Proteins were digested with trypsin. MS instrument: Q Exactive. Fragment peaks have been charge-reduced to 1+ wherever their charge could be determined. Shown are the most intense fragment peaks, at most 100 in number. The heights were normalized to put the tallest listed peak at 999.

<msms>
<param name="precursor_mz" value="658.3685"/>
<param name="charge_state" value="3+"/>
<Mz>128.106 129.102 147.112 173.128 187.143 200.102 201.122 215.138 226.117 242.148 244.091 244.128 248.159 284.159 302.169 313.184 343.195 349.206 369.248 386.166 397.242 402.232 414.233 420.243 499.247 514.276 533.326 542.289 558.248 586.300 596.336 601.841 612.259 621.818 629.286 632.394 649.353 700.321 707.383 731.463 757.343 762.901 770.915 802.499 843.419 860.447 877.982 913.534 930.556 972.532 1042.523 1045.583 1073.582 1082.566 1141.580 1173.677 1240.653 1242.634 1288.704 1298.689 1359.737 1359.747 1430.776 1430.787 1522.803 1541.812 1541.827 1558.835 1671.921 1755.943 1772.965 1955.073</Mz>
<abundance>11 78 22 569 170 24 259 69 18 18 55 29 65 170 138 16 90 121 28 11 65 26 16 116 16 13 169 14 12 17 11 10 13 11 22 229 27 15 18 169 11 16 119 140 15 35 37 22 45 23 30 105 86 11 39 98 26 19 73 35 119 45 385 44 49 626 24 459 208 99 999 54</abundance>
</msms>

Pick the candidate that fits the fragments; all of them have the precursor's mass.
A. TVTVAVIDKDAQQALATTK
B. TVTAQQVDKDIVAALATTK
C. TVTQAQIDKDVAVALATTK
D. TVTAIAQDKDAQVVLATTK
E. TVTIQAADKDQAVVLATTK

The answer is TVTIQAADKDQAVVLATTK, option E. In terms of matched b and y ions, the counts are 9 for A, 11 for B, 9 for C, 17 for D and 22 for E.

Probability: 99%
Ion assignments: 1772.965 = y17 | 1541.812 = y15-NH3 | 173.128 = a2 | 1558.835 = y15 | 201.122 = b2 | 632.394 = y6 | 1671.921 = y16 | 187.143 = int. TI-CO | 284.159 = b3-H2O | 533.326 = y5 | 731.463 = y7 | 802.499 = y8 | 302.169 = b3 | 349.206 = y3 | 770.915 = y15-H2O++ | 420.243 = y4 | 1045.583 = y10 | 1755.943 = y17-NH3 | 1173.677 = y11 | 343.195 = int. TIQ | 129.102 = y1-H2O | 1288.704 = y12 | 215.138 = int. TI | 248.159 = y2 | 397.242 = b4-H2O | 244.091 = int. DQ | 930.556 = y9 | 1359.747 = y13 | 1430.787 = y14 | 877.982 = y17-H2O++ | 244.128 = int. DK | 402.232 = y4-H2O | 200.102 = int. QA | 913.534 = y9-NH3 | 147.112 = y1 | 1242.634 = b12 | 242.148 = int. IQ | 707.383 = y14-NH3++ | 586.300 = b11++ | 414.233 = int. TIQA | 313.184 = int. IQA | 386.166 = int. QAAD | 596.336 = b6-H2O | 621.818 = b12++